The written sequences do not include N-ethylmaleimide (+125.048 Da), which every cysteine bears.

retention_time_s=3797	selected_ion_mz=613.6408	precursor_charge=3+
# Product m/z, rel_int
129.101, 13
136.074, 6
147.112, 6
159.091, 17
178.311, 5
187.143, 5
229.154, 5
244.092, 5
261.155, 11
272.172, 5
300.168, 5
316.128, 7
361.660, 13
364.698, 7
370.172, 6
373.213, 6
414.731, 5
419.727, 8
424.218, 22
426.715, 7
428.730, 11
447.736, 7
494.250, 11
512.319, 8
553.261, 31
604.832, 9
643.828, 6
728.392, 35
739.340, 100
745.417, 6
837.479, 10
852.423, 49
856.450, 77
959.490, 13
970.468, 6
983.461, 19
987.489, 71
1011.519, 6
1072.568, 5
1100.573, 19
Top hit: LREITDQMLWEYNK
Posterior probability: 0.99
Modified residues: none; Elemental formula: C82H127N21O25S; Calculated monoisotopic mass: 1837.9033 Da; Error: -1.5 ppm; Backbone bonds with an ion: 9 of 13; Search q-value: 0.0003; Residues the ladder does not order: L1-I4, T5-D6
Annotated peaks: y1-18 129.10, immonium Y 136.07, y1 147.11, immonium W 159.09, internal DQ 244.09, y2 261.16, internal LW-28 272.17, internal LW 300.17, internal WE 316.13, y5-17(2+) 361.66, b6(2+) 364.70, y5(2+) 370.17, b7-18(2+) 419.73, y3 424.22, y6(2+) 426.72, b7(2+) 428.73, b8(2+) 494.25, b4 512.32, y4 553.26, b10(2+) 643.83, b6 728.39, y5 739.34, y6 852.42, b7 856.45, a8 959.49, b8-17 970.47, y7 983.46, b8 987.49, b9 1100.57

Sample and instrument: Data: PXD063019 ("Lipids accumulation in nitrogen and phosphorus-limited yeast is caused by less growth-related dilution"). Species listed for the study: Yarrowia lipolytica and Rhodotorula toruloides. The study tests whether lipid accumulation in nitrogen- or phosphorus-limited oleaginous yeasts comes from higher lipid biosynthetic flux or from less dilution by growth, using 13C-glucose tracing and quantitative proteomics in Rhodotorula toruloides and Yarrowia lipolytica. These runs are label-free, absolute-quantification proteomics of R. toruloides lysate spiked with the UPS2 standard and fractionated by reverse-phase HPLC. The sample: strain: IFO0880; material: cells; method: label-free data-dependent acquisition, Orbitrap Fusion Lumos. Digestion of the proteins employed trypsin. The spectra were recorded with HCD fragmentation.